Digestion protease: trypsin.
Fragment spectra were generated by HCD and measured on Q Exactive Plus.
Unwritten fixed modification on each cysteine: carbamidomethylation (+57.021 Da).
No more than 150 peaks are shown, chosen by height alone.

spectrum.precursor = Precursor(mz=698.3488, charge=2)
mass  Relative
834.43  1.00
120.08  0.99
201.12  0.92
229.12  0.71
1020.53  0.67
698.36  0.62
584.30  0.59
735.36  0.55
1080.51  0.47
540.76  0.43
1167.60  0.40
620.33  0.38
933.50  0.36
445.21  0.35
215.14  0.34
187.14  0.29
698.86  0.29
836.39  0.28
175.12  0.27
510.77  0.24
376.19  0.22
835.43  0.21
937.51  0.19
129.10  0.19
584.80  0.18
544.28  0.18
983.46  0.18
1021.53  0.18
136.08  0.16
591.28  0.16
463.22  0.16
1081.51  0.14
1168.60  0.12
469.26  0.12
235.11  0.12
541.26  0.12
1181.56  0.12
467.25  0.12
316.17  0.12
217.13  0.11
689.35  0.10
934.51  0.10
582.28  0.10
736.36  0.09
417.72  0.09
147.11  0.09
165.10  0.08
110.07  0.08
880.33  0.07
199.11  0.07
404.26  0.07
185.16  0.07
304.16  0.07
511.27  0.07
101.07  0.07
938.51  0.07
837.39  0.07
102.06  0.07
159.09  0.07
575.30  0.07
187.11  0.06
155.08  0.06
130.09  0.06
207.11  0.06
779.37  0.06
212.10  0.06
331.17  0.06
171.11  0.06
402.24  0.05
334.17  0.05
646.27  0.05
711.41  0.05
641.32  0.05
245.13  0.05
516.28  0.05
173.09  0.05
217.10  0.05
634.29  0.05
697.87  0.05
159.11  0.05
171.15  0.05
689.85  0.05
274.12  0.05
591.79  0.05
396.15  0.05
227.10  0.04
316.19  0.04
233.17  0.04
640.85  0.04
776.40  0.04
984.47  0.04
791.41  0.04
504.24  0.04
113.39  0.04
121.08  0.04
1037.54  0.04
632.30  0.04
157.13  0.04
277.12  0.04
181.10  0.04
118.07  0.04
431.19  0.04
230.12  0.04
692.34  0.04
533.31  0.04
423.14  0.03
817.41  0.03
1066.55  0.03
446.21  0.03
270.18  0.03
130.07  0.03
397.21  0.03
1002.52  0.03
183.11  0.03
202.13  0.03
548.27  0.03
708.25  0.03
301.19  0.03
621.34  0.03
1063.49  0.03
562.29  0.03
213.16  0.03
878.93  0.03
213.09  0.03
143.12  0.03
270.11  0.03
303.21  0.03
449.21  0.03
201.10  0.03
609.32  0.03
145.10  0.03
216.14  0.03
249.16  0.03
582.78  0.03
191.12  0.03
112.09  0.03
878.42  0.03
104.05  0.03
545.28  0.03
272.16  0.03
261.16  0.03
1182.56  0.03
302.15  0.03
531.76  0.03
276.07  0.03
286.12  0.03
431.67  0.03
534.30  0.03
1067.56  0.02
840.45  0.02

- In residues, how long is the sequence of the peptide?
  12 amino acid residues.

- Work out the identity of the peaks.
  175.12 y1 +R, 304.16 y2 +E, 504.24 y4 +AE, 632.30 y5 +Q, 779.37 y6 +F, 836.39 y7 +G, 983.46 y8 +F, 1080.51 y9 +P, 540.76 y9++, 1181.56 y10 +T, 591.28 y10++, 215.14 b2 +TL, 1063.49 y9-NH3, 531.76 y9-H2O++, 582.28 y10-H2O++, 187.14 a2, 302.15 internal-PFG, 101.07 Imm-Q, 102.06 Imm-E, 112.09 Imm-R-NH3, 120.08 Imm-F, 121.08 Imm-F iso1, 216.14 b2 iso1, 541.26 y9++ iso1, 582.78 y10-H2O++ iso1, 591.79 y10++ iso1, 837.39 y7 iso1, 984.47 y8 iso1, 1081.51 y9 iso1, 1182.56 y10 iso1

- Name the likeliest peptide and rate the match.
  #1 TLTPFGFQAEER, 0.99
Apparently also in the isolation window: FCDPGMTAFEPEASGHLVK [z=3] - 147.11 y1, 423.14 b3, 708.25 b6, 711.41 y7, 840.45 y8, 880.33 b8, 937.51 y9, 1066.55 y10